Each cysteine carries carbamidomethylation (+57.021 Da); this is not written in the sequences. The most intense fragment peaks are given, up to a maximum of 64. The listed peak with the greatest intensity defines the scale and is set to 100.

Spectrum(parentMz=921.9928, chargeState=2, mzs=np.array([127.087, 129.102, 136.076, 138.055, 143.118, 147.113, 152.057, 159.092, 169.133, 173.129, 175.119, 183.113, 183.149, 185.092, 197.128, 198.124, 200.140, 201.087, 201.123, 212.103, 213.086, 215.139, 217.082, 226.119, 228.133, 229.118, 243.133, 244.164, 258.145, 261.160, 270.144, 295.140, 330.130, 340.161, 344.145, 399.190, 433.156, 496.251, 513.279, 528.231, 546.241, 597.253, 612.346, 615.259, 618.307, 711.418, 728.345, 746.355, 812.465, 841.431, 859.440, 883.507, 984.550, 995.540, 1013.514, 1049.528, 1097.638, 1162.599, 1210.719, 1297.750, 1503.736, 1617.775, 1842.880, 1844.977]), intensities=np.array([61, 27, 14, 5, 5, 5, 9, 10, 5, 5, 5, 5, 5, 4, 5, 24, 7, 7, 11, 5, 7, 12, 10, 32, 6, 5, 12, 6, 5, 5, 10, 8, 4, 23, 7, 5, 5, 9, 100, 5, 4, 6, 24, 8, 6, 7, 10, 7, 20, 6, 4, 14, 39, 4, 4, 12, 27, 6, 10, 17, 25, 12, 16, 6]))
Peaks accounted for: 175.119 [y1 +R]; 513.279 [y5]; 612.346 [y6 +V]; 711.418 [y7 +V]; 812.465 [y8 +T]; 883.507 [y9 +A]; 984.550 [y10 +T]; 1097.638 [y11 +L]; 1210.719 [y12 +L]; 1297.750 [y13 +S]; 217.082 [b2 +SE]; 433.156 [b4 +TD]; 546.241 [b5 +L]; 746.355 [b7 +SL]; 859.440 [b8 +L]; 496.251 [y5-NH3]; 528.231 [b5-H2O]; 615.259 [b6-H2O]; 728.345 [b7-H2O]; 841.431 [b8-H2O]; 1013.514 [b10-H2O]; 169.133 [internal VP-CO]; 173.129 [internal LS-CO]; 183.113 [internal LS-H2O]; 185.092 [internal PS]; 197.128 [internal VP]; 201.123 [internal LS]; 215.139 [internal LT]; 229.118 [internal DL]
Possible peptides:
1) SETDLSLLTATVVPPSGR: secure, 99%
Molecular formula: C79H135N21O29
Theoretical neutral mass: 1841.9735 Da
Precursor mass error: -1.3 ppm
Intensity explained: 49%
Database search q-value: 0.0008
Protein: Filamin-A (Flna, Q8BTM8)
Residues: 1976-1993
Protein's organism: Mus musculus

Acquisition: The sample material stems from Mus musculus. Conditions of this sample: strain: NOD; material: pancreatic islets. The peptides result from digestion with trypsin. Analysis was carried out on timsTOF. Where isotope peaks gave a fragment's charge, it was converted to its singly charged m/z.